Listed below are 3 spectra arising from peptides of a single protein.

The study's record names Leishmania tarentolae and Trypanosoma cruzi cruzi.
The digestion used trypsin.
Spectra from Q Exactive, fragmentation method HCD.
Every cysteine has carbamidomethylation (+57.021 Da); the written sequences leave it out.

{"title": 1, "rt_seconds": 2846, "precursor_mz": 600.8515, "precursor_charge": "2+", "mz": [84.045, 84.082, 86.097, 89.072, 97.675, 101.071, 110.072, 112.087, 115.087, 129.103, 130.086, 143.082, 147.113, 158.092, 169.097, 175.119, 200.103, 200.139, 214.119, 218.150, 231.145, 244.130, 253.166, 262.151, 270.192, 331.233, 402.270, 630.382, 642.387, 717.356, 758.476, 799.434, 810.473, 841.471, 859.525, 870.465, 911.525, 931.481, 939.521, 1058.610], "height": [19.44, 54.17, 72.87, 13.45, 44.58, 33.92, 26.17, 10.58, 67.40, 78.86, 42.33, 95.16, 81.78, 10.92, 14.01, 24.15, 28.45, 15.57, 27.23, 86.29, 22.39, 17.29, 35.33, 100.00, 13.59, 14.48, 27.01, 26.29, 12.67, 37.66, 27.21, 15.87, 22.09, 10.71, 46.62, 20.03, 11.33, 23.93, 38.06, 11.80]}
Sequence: AAAQTKLDALAK
Reliability: 0.99
Assignments:
imm Q-NH3	84.05
imm K-NH3	84.08
imm L/I	86.10
imm Q	101.07
a2	115.09
y1-H2O	129.10
y1-NH3	130.09
b2	143.08
y1	147.11
AQ internal	200.10
y2-H2O	200.14
b3	214.12
y2	218.15
y3	331.23
y4	402.27
y6	630.38
y7	758.48
b8	799.43
y8	859.53
b9	870.47
y10	1058.61

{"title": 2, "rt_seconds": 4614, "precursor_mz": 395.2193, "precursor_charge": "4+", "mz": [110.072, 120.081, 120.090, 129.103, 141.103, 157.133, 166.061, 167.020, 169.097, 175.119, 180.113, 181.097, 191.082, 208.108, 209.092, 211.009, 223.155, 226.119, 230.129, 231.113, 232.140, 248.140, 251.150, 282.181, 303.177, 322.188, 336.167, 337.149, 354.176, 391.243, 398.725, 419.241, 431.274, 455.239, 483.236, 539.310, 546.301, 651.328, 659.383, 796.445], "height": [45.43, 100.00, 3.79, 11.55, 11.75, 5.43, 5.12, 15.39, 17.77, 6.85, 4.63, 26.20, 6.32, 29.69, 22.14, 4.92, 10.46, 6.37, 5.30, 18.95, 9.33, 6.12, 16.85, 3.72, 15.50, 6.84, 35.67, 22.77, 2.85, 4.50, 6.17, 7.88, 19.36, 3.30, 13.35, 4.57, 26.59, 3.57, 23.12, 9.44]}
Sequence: QPQFPAIHIDKAGR
Reliability: 0.99
Assignments:
imm H	110.07
imm F	120.08
PA-CO internal	141.10
PA internal	169.10
y1	175.12
b2-H2O	208.11
b2-NH3	209.09
IH-CO internal	223.16
b2	226.12
y2	232.14
IH internal	251.15
PAI internal	282.18
y3	303.18
AIH internal	322.19
b3-H2O	336.17
b3-NH3	337.15
b3	354.18
y7++	398.73
PAIH internal	419.24
y4	431.27
b4-H2O	483.24
y10++	539.31
y5	546.30
b6-H2O	651.33
y6	659.38
y7	796.45

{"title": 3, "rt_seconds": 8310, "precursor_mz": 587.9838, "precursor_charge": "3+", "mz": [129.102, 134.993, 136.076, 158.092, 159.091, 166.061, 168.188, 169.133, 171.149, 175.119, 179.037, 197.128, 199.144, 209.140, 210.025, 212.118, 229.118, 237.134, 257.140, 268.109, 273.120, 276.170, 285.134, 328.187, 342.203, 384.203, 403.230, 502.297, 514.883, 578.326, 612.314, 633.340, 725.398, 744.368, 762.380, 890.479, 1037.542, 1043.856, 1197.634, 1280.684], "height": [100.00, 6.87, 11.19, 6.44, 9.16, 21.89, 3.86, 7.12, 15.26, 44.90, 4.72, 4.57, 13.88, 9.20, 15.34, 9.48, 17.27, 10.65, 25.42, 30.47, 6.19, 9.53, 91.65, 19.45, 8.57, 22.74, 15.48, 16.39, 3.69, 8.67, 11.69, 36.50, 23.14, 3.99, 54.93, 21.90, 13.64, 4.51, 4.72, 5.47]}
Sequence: FHVVELFKEMVLDR
Reliability: 0.99
Assignments:
y1-NH3	158.09
VV-CO internal	171.15
y1	175.12
VV internal	199.14
HV-CO internal	209.14
VE internal	229.12
HV internal	237.13
a2	257.14
y2-NH3	273.12
FK internal	276.17
b2	285.13
VVE internal	328.19
VEL internal	342.20
b3	384.20
y3	403.23
y4	502.30
b5	612.31
y5	633.34
b6	725.40
y6-H2O	744.37
y6	762.38
y7	890.48
y8	1037.54

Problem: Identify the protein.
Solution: Mitochondrial RNA binding complex 1 subunit (LtaPh_3327400, A0A640KWS6, Leishmania tarentolae).

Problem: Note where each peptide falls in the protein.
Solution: AAAQTKLDALAK (253-264), QPQFPAIHIDKAGR (275-288), FHVVELFKEMVLDR (289-302).

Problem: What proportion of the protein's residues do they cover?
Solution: 40 of its 845 residues (5%).